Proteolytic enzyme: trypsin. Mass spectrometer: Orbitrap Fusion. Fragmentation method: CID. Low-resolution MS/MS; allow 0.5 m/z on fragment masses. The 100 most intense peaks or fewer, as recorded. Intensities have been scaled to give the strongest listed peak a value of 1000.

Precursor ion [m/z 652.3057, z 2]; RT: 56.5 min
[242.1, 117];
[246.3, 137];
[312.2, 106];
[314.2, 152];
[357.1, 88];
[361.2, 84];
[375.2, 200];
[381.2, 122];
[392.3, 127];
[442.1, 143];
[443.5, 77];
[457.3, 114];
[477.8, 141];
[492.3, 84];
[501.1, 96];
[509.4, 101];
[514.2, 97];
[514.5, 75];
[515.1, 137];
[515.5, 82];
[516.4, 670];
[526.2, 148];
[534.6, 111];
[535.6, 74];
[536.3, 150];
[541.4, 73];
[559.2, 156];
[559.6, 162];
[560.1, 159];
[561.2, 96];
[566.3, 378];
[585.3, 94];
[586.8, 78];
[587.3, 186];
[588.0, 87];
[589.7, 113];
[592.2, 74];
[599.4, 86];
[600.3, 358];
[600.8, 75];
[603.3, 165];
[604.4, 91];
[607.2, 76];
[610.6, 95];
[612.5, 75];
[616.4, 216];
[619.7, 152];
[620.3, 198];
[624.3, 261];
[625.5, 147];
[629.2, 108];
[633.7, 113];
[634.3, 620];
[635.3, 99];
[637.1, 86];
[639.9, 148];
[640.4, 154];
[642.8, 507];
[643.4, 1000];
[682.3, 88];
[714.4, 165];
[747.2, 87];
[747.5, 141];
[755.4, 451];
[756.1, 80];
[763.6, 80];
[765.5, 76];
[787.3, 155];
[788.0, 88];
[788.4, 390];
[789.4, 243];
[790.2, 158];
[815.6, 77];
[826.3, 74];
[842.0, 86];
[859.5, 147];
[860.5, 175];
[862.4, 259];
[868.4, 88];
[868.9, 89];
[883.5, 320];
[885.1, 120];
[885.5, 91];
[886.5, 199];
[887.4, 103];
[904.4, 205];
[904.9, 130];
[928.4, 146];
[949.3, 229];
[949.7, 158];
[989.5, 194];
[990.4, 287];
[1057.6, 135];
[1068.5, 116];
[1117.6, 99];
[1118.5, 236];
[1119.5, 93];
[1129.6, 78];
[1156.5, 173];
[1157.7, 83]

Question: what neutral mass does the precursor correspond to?
1302.597 Da [(m/z − 1.00728) × 2].

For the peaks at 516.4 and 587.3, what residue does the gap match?
Measured gap 70.9 versus residue mass 71.0: a match to alanine (A).

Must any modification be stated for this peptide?
Yes. Modification list: carbamidomethylation on C6.

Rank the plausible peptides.
LAEQDC[Carbamidomethyl]APMLR, confident, 99%

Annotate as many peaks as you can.
516.4 y4
587.3 y5
862.4 y7
990.4 y8
1119.5 y9
314.2 b3
442.1 b4
788.4 b7
1129.6 b10
586.8 y10-H2O 2+
868.4 b8-NH3
643.4 precursor-H2O 2+
789.4 b7 iso1